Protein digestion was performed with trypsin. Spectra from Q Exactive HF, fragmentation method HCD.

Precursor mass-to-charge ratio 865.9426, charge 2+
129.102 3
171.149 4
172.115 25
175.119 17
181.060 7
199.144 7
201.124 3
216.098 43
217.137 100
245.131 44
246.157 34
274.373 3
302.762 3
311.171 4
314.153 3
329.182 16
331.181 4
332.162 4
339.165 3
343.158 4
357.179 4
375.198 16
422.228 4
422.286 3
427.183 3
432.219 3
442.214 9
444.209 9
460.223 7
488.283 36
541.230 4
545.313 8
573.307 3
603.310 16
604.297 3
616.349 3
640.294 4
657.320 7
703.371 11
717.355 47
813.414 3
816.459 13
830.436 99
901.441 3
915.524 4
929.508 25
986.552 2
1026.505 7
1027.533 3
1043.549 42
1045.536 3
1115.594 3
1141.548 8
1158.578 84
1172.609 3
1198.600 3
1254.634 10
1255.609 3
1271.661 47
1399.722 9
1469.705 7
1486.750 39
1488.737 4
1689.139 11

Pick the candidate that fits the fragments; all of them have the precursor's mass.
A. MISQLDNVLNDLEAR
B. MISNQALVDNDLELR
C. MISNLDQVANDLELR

A fits best.

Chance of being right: 99%
Assigned peaks:
217.137  a2
830.436  y7
1158.578  y10
717.355  y6
1271.661  y11
245.131  b2
216.098  SQ internal
1043.549  y9
1486.750  y13
488.283  y4
246.157  y2
929.508  y8
175.119  y1
329.182  ISQ internal
375.198  y3
603.310  y5
1254.634  y11-NH3
444.209  SQLD internal
1399.722  y12
442.214  b4-H2O
545.313  a5
1141.548  y10-NH3
460.223  b4
311.171  ISQ-H2O internal
343.158  LDN internal
332.162  b3
357.179  QLD internal
901.441  b8
813.414  y7-NH3
314.153  b3-H2O
201.124  IS internal
573.307  b5
Another precursor seems to contribute: VVVVEDHYQQGGLGEAVLSALAGER (3+), giving b2 199.144, y4 432.219, y7 703.371, y8 816.459, y9 915.524